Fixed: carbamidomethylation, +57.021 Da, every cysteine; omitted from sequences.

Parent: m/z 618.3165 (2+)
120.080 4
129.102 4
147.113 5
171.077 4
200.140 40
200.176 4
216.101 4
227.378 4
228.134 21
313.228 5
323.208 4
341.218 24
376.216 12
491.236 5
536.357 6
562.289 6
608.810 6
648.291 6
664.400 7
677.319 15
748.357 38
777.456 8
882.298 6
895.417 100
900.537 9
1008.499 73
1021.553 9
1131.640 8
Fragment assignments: 147.11 [y1 +K]; 376.22 [y4 +GAT]; 562.29 [y6 +AD]; 677.32 [y7 +D]; 748.36 [y8 +A]; 895.42 [y9 +F]; 1008.50 [y10 +L]; 228.13 [b2 +NL]; 341.22 [b3 +L]; 129.10 [y1-H2O]; 323.21 [b3-H2O]; 200.14 [a2]; 313.23 [a3]; 120.08 [F immonium]
Possible peptides:
- NLLFADADGATK (prob. 0.99)
Theoretical neutral mass: 1234.6194 Da
Precursor error: -0.7 ppm
Bonds covered: 7 of 11
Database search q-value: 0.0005
Protein's organism: Drosophila melanogaster
Neutral mass: 1234.618 Da
Order taken from the database: N1-L2, A7-D8, G9-T11

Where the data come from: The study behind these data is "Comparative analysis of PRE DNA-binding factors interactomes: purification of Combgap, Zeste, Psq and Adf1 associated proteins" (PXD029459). Species: Drosophila melanogaster. Conditions of this sample: strain: S2 cells; material: nuclear extract; extract: immunoprecipitation eluate. Cleavage enzyme: trypsin. Spectra from Orbitrap Fusion Lumos.